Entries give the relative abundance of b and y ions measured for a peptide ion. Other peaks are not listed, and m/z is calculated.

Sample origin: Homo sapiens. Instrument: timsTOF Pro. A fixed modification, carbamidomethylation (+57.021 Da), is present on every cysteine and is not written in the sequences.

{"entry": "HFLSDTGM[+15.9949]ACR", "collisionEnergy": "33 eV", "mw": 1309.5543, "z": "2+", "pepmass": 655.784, "ions": [[610.244,100,"y5"],[600.278,91,"b5"],[285.135,69,"b2"],[398.219,62,"b3"],[711.291,60,"y6"],[1026.434,55,"y9"],[1173.503,54,"y10"],[913.350,31,"y8"]]}

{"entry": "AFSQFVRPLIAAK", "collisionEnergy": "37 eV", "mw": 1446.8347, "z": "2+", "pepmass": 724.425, "ions": [[434.203,100,"b4"],[402.271,89,"y4"],[581.272,81,"b5"],[867.577,81,"y8"],[1014.646,80,"y9"],[768.509,71,"y7"],[289.187,70,"y3"],[1142.704,59,"y10"],[515.355,54,"y5"],[612.408,53,"y6"],[219.113,50,"b2"],[1301.736,50,"b12"],[836.441,48,"b7"],[306.145,43,"b3"],[218.150,40,"y2"],[1230.699,38,"b11"],[1046.578,37,"b9"],[680.340,34,"b6"],[1159.662,21,"b10"],[1229.736,18,"y11"]]}

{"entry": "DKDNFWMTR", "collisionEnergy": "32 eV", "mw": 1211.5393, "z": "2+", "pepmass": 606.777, "ions": [[969.425,100,"y7"],[593.286,67,"y4"],[407.207,46,"y3"],[244.129,44,"b2"],[854.398,38,"y6"],[473.199,32,"b4"],[1038.435,28,"b8"],[359.156,27,"b3"],[620.267,24,"b5"],[740.355,22,"y5"],[937.387,19,"b7"],[276.167,13,"y2"],[806.347,11,"b6"]]}

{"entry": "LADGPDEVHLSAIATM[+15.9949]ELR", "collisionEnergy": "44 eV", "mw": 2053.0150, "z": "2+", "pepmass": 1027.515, "ions": [[698.299,100,"b7"],[665.329,96,"y5"],[934.427,69,"b9"],[454.230,67,"b5"],[920.487,67,"y8"],[564.281,65,"y4"],[288.203,63,"y2"],[1007.519,57,"y9"],[797.368,47,"b8"],[736.366,36,"y6"],[1047.510,28,"b10"],[849.450,14,"y7"]]}

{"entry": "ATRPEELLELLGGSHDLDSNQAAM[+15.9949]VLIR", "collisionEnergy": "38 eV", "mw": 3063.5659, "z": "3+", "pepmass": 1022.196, "ions": [[1209.598,100,"b23^2+"],[900.439,90,"y17^2+"],[916.481,90,"b17^2+"],[329.193,88,"b3"],[859.939,83,"b16^2+"],[718.428,76,"y6"],[401.287,74,"y3"],[576.817,71,"b10^2+"],[633.359,68,"b11^2+"],[799.901,67,"y14^2+"],[1074.532,66,"b20^2+"],[690.380,63,"b13^2+"],[520.275,62,"b9^2+"],[1389.192,60,"b26^2+"],[1078.044,55,"y20^2+"],[500.355,54,"y4"],[647.391,53,"y5"],[973.995,52,"b18^2+"],[1013.523,52,"y19^2+"],[1039.542,51,"b9"],[1138.561,51,"b21^2+"],[555.289,47,"b5"],[1265.710,47,"b11"],[1031.567,46,"y9"],[797.415,44,"b7"],[843.417,42,"y15^2+"],[617.316,35,"y11^2+"],[1152.626,31,"b10"],[684.331,26,"b6"],[1191.128,14,"y22^2+"],[1017.511,11,"b19^2+"]]}

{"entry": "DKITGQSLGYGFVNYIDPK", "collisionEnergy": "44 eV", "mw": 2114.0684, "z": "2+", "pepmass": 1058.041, "ions": [[244.166,100,"y2"],[244.129,28,"b2"],[458.261,25,"b4"],[730.373,24,"b7"],[515.282,23,"b5"],[635.340,22,"y5"],[1272.626,20,"y11"],[472.277,19,"y4"],[1052.541,19,"y9"],[749.383,15,"y6"],[1385.710,14,"y12"],[1215.604,13,"y10"],[900.479,12,"b9"],[843.457,11,"b8"],[995.520,11,"y8"],[359.193,9,"y3"],[848.451,9,"y7"],[643.341,8,"b6"],[1366.700,5,"b13"],[357.213,4,"b3"],[1063.542,4,"b10"]]}

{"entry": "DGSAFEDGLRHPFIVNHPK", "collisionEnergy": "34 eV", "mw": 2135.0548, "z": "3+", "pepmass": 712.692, "ions": [[903.476,100,"y15^2+"],[476.274,85,"y8^2+"],[244.166,69,"y2"],[1011.021,64,"y18^2+"],[641.794,61,"b12^2+"],[707.420,58,"y6"],[722.263,54,"b7"],[544.804,52,"y9^2+"],[331.125,51,"b4"],[622.854,51,"y10^2+"],[829.942,51,"y14^2+"],[982.510,51,"y17^2+"],[951.541,49,"y8"],[765.420,48,"y13^2+"],[707.907,46,"y12^2+"],[381.224,42,"y3"],[495.267,41,"y4"],[878.426,38,"b16^2+"],[594.336,33,"y5"],[938.995,33,"y16^2+"],[854.488,28,"y7"],[1185.528,27,"b11"],[478.193,26,"b5"],[1048.469,24,"b10"],[715.328,22,"b13^2+"],[946.956,21,"b17^2+"],[1641.802,21,"b15"],[779.284,18,"b8"]]}